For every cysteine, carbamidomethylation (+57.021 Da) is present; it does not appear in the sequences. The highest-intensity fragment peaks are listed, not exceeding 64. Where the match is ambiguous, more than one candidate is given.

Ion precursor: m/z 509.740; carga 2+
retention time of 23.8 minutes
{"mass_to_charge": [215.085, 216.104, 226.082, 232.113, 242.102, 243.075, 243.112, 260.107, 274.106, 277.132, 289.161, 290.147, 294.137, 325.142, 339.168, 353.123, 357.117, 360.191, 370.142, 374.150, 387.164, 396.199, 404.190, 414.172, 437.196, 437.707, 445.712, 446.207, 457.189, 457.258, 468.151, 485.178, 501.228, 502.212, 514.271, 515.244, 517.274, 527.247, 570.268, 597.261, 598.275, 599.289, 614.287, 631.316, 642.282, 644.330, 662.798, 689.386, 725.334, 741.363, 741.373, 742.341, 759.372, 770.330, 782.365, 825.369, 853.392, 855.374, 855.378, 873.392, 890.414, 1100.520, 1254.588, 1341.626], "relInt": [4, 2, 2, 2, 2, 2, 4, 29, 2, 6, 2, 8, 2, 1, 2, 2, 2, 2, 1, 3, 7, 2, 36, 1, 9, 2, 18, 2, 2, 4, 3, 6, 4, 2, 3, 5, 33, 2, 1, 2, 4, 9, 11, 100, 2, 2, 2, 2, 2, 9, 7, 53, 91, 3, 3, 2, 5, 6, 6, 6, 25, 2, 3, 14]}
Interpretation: GAMQNLNDR [very high]
PTMs: none; Chemical formula: C39H67N15O15S; Monoisotopic mass: 1017.4662 Da; Explained intensity: 77%; Observed mass: 1017.465 Da; Order taken from the database: G1-A2, D8-R9
Peak identities: a3 (232.113); b3 (260.107); y2 (290.147); MQN internal (374.150); y3-NH3 (387.164); y3 (404.190); y7-NH3(2+) (437.196); y7(2+) (445.712); b5-NH3 (485.178); precursor-NH3(2+) (501.228); b5 (502.212); y4 (517.274); b6-NH3 (598.275); y5-NH3 (614.287); y5 (631.316); y6-H2O (741.363); y6-NH3 (742.341); y6 (759.372); y7-NH3 (873.392); y7 (890.414)

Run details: The sample comes from Oncorhynchus mykiss. Conditions of this sample: material: posterior intestinal mucosa; treatment: mock exposure (sterile tryptic soya broth); time: 3 days post exposure; extract: FASP tryptic digest. Digestion: trypsin. The spectra were recorded on TripleTOF 5600.